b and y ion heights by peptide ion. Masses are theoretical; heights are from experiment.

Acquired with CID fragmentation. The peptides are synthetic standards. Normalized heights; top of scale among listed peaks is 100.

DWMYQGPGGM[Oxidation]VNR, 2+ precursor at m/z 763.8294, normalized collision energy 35
1352.540/8 "b12"
1238.497/7 "b11"
1225.545/6 "y11"
1139.428/4 "b10"
1094.505/35 "y10"
992.393/3 "b9"
935.372/7 "b8"
931.441/44 "y9"
878.350/2 "b7"
803.383/100 "y8"
781.297/14 "b6"
746.361/87 "y7"
724.276/28 "b5"
706.316/60 "y12 2+"
649.309/22 "y6"
613.276/32 "y11 2+"
596.217/23 "b4"
592.287/10 "y5"
547.756/9 "y10 2+"
535.266/5 "y4"
466.224/5 "y9 2+"
433.154/29 "b3"
402.195/2 "y8 2+"
388.230/7 "y3"
373.684/1 "y7 2+"
302.114/24 "b2"
289.162/5 "y2"

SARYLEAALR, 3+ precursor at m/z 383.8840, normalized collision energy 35
720.367/1 "b6"
591.325/3 "b5"
559.320/3 "y5"
496.288/3 "y8 2+"
478.241/2 "b4"
431.725/24 "b8 2+"
430.277/100 "y4"
396.206/4 "b7 2+"
360.687/68 "b6 2+"
359.240/28 "y3"
296.166/5 "b5 2+"
288.203/11 "y2"
280.164/2 "y5 2+"
215.642/13 "y4 2+"
180.124/1 "y3 2+"
175.119/4 "y1"

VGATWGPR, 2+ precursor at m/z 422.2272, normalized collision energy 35
744.379/47 "y7"
687.357/43 "y6"
669.336/4 "b7"
616.320/48 "y5"
572.283/5 "b6"
515.273/100 "y4"
372.693/3 "y7 2+"
344.182/11 "y6 2+"
329.193/99 "y3"
308.664/4 "y5 2+"
272.172/13 "y2"
228.134/14 "b3"
175.119/4 "y1"
157.097/22 "b2"

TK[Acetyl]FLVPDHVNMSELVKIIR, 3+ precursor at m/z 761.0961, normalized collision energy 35
1202.693/3 "y10"
1088.650/1 "y9"
1054.085/1 "b18 2+"
1005.564/100 "y17 2+"
997.543/3 "b17 2+"
957.609/2 "y8"
932.030/15 "y16 2+"
876.953/6 "b15 2+"
875.488/28 "y15 2+"
870.577/2 "y7"
825.953/51 "y14 2+"
777.427/2 "y13 2+"
741.535/3 "y6"
728.434/2 "b6"
719.914/10 "y12 2+"
662.840/1 "b11 2+"
651.384/2 "y11 2+"
631.381/7 "b5"
628.450/3 "y5"
597.319/1 "b10 2+"
532.313/6 "b4"
529.382/3 "y4"
419.229/12 "b3"
401.287/4 "y3"
272.160/7 "b2"

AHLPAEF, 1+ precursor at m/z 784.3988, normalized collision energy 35
713.362/2 "y6"
619.320/56 "b6"
576.303/66 "y5"
490.277/7 "b5"
463.219/100 "y4"
366.166/2 "y3"
322.187/57 "b3"
295.129/3 "y2"

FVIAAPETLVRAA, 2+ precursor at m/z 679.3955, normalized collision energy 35
1197.699/2 "b11"
1111.647/9 "y11"
1041.598/9 "b10"
998.563/17 "y10"
942.529/3 "b9"
927.526/20 "y9"
856.489/100 "y8"
829.445/2 "b8"
759.436/1 "y7"
728.398/2 "b7"
634.872/22 "b12 2+"
630.393/5 "y6"
605.861/1 "y12 2+"
599.355/29 "b6"
556.327/19 "y11 2+"
529.346/3 "y5"
502.302/31 "b5"
464.267/3 "y9 2+"
431.265/9 "b4"
428.748/3 "y8 2+"
416.262/5 "y4"
360.228/5 "b3"
317.193/7 "y3"
315.700/2 "y6 2+"
247.144/6 "b2"

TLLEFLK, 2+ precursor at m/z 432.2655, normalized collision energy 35
762.476/1 "y6"
717.418/1 "b6"
649.392/100 "y5"
536.308/9 "y4"
407.265/2 "y3"
381.742/1 "y6 2+"
328.223/2 "b3"
215.139/30 "b2"

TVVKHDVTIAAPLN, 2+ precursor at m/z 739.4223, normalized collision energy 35
1178.653/1 "y11"
1135.647/100 "b11"
1064.610/25 "b10"
1050.558/2 "y10"
993.573/26 "b9"
880.489/5 "b8"
779.441/10 "b7"
699.404/5 "y7"
680.373/3 "b6"
673.396/24 "b13 2+"
639.364/4 "y12 2+"
616.854/5 "b12 2+"
598.356/3 "y6"
568.327/14 "b11 2+"
532.809/3 "b10 2+"
485.272/4 "y5"
414.235/10 "y4"
343.198/41 "y3"

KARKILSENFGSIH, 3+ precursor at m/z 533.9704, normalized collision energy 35
1003.484/2 "y9"
926.578/4 "b8"
890.400/13 "y8"
803.368/8 "y7"
797.536/2 "b7"
736.404/16 "y13 2+"
722.917/100 "b13 2+"
710.504/9 "b6"
700.886/7 "y12 2+"
674.326/24 "y6"
666.375/41 "b12 2+"
622.859/6 "b11 2+"
597.419/6 "b5"
594.348/30 "b10 2+"
560.283/19 "y5"
520.814/20 "b9 2+"
502.246/3 "y9 2+"
484.335/5 "b4"
463.793/35 "b8 2+"
445.704/4 "y8 2+"
413.214/22 "y4"
399.271/10 "b7 2+"
356.193/21 "y3"
299.213/2 "b5 2+"
269.161/4 "y2"
156.077/17 "y1"